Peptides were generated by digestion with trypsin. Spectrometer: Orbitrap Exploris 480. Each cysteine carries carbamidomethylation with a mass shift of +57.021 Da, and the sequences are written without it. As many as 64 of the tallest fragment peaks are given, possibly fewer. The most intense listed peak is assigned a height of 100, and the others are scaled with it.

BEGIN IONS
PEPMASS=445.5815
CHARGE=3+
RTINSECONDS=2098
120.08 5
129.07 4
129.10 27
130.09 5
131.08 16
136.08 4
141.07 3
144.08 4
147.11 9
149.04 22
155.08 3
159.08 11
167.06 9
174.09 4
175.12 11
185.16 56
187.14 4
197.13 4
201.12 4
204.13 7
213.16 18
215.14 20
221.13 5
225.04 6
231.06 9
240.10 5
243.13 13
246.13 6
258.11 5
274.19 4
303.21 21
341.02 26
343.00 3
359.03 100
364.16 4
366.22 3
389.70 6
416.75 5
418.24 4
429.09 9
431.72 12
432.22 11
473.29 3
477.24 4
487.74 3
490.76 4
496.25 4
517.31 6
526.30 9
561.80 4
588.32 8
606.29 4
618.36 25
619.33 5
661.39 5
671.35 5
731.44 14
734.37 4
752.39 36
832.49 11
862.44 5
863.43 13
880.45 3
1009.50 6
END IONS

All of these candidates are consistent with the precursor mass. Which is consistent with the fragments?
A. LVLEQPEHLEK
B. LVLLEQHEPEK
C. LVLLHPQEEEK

Candidate A: LVLEQPEHLEK. Per candidate, the matched b and y ions number 7 for A, 4 for B and 4 for C.

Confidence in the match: high
Annotated peaks: 185.16 (a2); 752.39 (y6); 129.10 (y1-H2O); 213.16 (b2); 863.43 (y7-NH3); 431.72 (y7-H2O 2+); 432.22 (y7-NH3 2+); 526.30 (y4); 147.11 (y1); 1009.50 (y8); 862.44 (y7-H2O); 130.09 (y1-NH3); 477.24 (internal PEHL); 606.29 (internal PEHLE); 496.25 (y8-H2O 2+); 364.16 (internal PEH); 561.80 (y9 2+); 880.45 (y7)